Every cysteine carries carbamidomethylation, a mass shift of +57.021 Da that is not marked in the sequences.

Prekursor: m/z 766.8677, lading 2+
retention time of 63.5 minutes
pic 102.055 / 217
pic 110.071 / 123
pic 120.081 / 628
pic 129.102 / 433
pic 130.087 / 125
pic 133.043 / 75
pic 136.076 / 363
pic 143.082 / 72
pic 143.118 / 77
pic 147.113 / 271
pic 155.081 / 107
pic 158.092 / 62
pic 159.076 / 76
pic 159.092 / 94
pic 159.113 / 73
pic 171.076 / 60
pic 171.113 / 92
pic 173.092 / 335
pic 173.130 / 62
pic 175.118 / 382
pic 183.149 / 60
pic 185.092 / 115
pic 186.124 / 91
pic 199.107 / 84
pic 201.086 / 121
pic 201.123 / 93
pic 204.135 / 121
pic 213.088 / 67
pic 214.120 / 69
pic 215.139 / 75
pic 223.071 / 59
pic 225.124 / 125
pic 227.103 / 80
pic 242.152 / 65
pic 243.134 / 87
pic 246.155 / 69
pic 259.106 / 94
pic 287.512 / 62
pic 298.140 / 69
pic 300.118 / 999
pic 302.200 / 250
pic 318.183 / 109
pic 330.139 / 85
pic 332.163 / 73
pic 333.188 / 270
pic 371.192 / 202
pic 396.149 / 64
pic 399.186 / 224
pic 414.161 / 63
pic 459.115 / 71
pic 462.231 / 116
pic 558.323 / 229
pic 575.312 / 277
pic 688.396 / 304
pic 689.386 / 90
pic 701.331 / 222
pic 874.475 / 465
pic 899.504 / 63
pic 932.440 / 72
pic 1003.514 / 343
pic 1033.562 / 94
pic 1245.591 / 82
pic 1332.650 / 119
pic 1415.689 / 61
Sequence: AESGNAEWLLESAR (99%)
Mods: none
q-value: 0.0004
Protein match: Uncharacterized protein (PHATRDRAFT_42689, B7FP70)
Position in protein: 1296-1309
Species: Phaeodactylum tricornutum
Precursor neutral mass: 1531.721 Da
Annotated peaks:
m/z 874.475: y7+
m/z 175.118: y1+
m/z 1003.514: y8+
m/z 173.092: a2+
m/z 688.396: y6+
m/z 575.312: y5+
m/z 333.188: y3+
m/z 102.055: E immonium
m/z 201.086: b2+
m/z 1332.650: y12+
m/z 462.231: y4+
m/z 159.092: W immonium
m/z 330.139: int. SGNA
m/z 246.155: y2+
m/z 158.092: y1-NH3+

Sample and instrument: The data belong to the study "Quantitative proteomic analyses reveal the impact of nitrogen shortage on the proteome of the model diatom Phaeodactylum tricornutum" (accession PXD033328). The sample is from Phaeodactylum tricornutum. Recorded for this sample: strain: Pt1 CCMP2561; material: cells; time: 7 days. The peptides come from proteins digested with trypsin. Spectra were recorded on Q Exactive HF using HCD fragmentation.